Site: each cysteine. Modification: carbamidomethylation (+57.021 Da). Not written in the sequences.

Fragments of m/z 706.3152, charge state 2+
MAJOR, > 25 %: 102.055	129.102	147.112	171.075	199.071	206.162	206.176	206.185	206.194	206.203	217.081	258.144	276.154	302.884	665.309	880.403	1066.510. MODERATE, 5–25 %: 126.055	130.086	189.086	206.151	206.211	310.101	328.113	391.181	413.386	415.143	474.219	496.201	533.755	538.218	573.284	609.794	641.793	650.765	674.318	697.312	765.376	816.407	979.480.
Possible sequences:
1. ESESVDKVM(+15.99)DQ(+0.98)K: 99%
Formula: C56H94N14O26S; Calculated monoisotopic mass: 1410.6184 Da; Explained intensity: 54%; Cleavages seen: 10 of 11; Organism: Mus musculus; Order taken from the database: K7-V8
Interpreted peaks:
102.055,a1
129.102,y1-H2O
130.086,y1-NH3
147.112,y1
189.086,a2
199.071,b2-H2O
217.081,b2
258.144,y2-H2O
276.154,y2
328.113,b3-H2O
391.181,y3
415.143,b4-H2O
474.219,y4-CH4SO
533.755,y9^2+
538.218,y4
573.284,y5-CH4SO
609.794,y11-CH4SO^2+
641.793,y11^2+
674.318,precursor-CH4SO^2+
697.312,precursor-H2O^2+
765.376,y6
816.407,y7-CH4SO
880.403,y7
979.480,y8
1066.510,y9

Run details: Taxon: Mus musculus. Protein digestion was performed with trypsin. Measured on Q Exactive (HCD).